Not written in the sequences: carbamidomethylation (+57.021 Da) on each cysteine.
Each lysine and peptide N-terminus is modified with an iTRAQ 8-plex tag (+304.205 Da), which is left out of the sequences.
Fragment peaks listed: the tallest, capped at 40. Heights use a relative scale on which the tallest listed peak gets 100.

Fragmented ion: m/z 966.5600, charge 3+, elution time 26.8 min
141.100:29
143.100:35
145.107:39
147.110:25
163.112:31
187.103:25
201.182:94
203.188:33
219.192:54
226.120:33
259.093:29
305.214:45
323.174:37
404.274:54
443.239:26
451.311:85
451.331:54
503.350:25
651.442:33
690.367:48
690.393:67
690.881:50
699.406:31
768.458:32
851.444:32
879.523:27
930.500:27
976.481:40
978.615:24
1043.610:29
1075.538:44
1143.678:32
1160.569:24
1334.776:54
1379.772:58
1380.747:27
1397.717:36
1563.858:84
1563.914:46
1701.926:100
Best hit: VVHEREPLDIAPGTTVIDSLK (prob. 90%)
Modifications: only the fixed ones; Theoretical neutral mass: 2896.6483 Da; Precursor mass error: +3.4 ppm; Explained intensity: 33%; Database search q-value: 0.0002; Neutral mass: 2896.658 Da
Peak assignments:
| m/z | ion |
|---|---|
| 226.120 | internal APG |
| 305.214 | whole tag |
| 404.274 | b1 |
| 451.311 | y1 |
| 503.350 | b2 |
| 651.442 | y3 |
| 690.393 | b9 2+ |
| 978.615 | y6 |
| 1334.776 | y10 |
| 1379.772 | b9 |
| 1563.858 | b11 |

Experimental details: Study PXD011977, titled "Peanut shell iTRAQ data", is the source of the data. The biological material was derived from Arachis hypogaea. Experimental condition: run type: fraction series; material: shell; extract: high-pH reversed-phase peptide fraction; itraq channels: mixed treatment conditions. Peptides were generated by digestion with trypsin. The instrument was TripleTOF 5600.